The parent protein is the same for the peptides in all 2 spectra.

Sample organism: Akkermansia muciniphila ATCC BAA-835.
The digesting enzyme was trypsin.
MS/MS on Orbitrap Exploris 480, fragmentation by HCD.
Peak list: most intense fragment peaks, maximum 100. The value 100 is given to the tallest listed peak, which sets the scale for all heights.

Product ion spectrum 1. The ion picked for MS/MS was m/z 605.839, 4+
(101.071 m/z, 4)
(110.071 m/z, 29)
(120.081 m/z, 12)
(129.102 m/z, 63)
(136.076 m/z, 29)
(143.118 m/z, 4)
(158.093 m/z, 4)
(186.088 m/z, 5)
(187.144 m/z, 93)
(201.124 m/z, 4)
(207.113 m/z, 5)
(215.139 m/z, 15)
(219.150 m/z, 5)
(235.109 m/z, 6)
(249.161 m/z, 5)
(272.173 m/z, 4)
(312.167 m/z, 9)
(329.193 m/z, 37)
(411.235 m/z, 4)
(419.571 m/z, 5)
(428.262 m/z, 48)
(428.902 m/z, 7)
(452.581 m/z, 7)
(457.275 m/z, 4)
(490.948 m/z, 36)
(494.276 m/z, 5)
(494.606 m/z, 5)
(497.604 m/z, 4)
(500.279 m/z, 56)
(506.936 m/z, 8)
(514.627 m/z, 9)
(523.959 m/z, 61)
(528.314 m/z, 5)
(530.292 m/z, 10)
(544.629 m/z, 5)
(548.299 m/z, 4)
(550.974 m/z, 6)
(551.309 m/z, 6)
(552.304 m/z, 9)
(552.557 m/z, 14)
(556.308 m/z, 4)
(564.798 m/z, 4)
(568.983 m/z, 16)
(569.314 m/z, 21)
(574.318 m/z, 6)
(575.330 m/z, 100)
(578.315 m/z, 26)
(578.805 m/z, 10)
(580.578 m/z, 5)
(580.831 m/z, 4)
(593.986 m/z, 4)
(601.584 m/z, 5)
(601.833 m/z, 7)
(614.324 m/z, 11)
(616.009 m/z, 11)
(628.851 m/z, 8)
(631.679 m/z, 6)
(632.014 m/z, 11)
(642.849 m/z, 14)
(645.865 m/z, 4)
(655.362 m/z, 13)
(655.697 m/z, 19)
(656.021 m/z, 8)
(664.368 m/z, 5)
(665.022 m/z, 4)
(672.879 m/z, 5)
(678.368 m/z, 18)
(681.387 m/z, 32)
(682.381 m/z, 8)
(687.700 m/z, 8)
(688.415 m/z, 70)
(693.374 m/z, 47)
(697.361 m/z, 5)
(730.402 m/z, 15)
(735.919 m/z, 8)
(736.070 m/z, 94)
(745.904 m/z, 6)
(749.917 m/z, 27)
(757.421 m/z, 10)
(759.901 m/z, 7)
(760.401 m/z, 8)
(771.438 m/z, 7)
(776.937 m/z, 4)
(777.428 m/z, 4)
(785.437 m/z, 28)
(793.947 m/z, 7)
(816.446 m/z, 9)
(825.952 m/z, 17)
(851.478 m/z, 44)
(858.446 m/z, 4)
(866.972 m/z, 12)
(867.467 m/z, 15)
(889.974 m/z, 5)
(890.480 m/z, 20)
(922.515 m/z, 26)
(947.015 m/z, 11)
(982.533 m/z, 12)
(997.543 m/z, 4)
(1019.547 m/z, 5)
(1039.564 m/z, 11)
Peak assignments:
y2 272.173
y3 329.193
y4 428.262
y5 575.330
y6 688.415
y7 851.478
y8 922.515
y9^2+ 530.292
y13^2+ 757.421
y14^2+ 825.952
y14^3+ 550.974
y15^2+ 890.480
y15^3+ 593.986
y16^2+ 947.015
y16^3+ 631.679
y17^2+ 982.533
y17^3+ 655.362
y18^2+ 1039.564
y18^3+ 693.374
y19^3+ 736.070
y19^4+ 552.304
y20^4+ 580.578
b2 215.139
b4 457.275
b5 528.314
b11^2+ 645.865
b12^2+ 681.387
b13^2+ 749.917
b13^3+ 500.279
b14^2+ 785.437
b14^3+ 523.959
b15^2+ 866.972
b15^3+ 578.315
b16^3+ 616.009
y1-NH3 158.093
y3-NH3 312.167
y4-NH3 411.235
b12-NH3^2+ 672.879
b15-NH3^2+ 858.446
a2 187.144
precursor-NH3^4+ 601.584
int. NA 186.088
int. AY-CO 207.113
int. AY 235.109
H immonium 110.071
F immonium 120.081
Y immonium 136.076
y14^3+ 13C 551.309
y19^4+ 13C 552.557
y20^4+ 13C 580.831
precursor-NH3^4+ 13C 601.833
y16^3+ 13C 632.014
y17^3+ 13C 655.697
b15^2+ 13C 867.467
ID: TLKNAIEHNRLAHAYLFVGPR
How sure: firm, 99%

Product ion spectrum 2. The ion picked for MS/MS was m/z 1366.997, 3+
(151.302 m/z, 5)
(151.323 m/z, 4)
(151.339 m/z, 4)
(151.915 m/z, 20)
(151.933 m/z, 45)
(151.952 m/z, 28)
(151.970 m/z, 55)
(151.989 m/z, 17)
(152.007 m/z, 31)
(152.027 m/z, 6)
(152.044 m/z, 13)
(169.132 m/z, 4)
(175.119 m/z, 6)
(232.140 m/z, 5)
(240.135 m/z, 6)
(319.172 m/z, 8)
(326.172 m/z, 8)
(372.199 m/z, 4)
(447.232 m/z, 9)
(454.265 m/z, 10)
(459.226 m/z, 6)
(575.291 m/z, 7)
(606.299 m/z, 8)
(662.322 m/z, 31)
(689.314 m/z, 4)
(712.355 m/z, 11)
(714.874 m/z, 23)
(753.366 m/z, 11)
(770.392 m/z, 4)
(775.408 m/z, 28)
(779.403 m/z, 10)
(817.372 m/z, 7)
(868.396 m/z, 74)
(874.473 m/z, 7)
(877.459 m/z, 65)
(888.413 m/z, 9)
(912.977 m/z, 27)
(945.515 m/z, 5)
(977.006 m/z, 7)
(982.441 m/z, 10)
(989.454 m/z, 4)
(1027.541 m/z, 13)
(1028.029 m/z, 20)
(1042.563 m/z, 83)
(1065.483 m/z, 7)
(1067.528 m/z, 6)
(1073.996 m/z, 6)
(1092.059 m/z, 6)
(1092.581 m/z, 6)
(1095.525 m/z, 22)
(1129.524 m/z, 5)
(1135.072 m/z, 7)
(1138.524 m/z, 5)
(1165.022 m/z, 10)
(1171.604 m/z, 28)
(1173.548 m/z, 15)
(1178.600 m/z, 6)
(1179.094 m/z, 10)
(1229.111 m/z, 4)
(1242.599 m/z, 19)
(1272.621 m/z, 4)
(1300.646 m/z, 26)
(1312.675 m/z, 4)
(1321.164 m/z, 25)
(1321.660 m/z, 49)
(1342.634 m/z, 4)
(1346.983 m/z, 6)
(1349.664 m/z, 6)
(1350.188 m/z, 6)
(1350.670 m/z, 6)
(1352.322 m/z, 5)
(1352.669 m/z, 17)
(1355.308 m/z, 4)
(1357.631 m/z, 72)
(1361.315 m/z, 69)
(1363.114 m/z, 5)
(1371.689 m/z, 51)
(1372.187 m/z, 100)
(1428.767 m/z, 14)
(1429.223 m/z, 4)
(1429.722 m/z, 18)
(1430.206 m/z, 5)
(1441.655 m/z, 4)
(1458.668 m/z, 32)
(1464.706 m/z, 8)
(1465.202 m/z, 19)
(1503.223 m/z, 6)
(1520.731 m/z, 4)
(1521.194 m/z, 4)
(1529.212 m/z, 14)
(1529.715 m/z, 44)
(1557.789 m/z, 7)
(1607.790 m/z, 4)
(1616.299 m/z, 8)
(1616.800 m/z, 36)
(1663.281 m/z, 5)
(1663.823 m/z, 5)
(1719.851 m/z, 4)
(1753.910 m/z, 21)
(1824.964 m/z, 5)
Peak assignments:
y1 175.119
y2 232.140
y3 319.172
y4 447.232
y5 575.291
y6 662.322
y7 775.408
y8 874.473
y9 945.515
y10 1042.563
y11 1171.604
y12 1300.646
y13 1428.767
y13^2+ 714.874
y14 1557.789
y14^2+ 779.403
y16 1753.910
y16^2+ 877.459
y17 1824.964
y17^2+ 912.977
y18^2+ 977.006
y19^2+ 1027.541
y21^2+ 1135.072
y22^2+ 1178.600
y23^2+ 1229.111
y24^2+ 1272.621
y25^2+ 1321.164
y26^2+ 1371.689
y30^2+ 1616.299
b3 372.199
b4 459.226
b5 606.299
b6 753.366
b7 868.396
b8 982.441
b9 1095.525
b10 1242.599
b11 1357.631
b12 1458.668
b19^2+ 1073.996
b21^2+ 1173.548
b26^2+ 1464.706
b27^2+ 1529.212
y14-H2O^2+ 770.392
y30-NH3^2+ 1607.790
b12-NH3 1441.655
b19-NH3^2+ 1065.483
b20-NH3^2+ 1129.524
b21-NH3^2+ 1165.022
a9 1067.528
precursor-NH3^3+ 1361.315
int. PVE 326.172
int. PVEK 454.265
int. PVEKEE 712.355
y22^2+ 13C 1179.094
y25^2+ 13C 1321.660
y26^2+ 13C 1372.187
b26^2+ 13C 1465.202
b27^2+ 13C 1529.715
ID: RTNSFFDNLFDTPSTSSQTQAPVEKEEPAVLSQQSGR
How sure: firm, 99%

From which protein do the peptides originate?
DNA polymerase III subunit gamma/tau (dnaX, B2URG8).

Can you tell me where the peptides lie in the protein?
TLKNAIEHNRLAHAYLFVGPR (27-47), RTNSFFDNLFDTPSTSSQTQAPVEKEEPAVLSQQSGR (542-578).

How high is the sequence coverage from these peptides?
Sequence coverage is 8% (58 of 732 residues).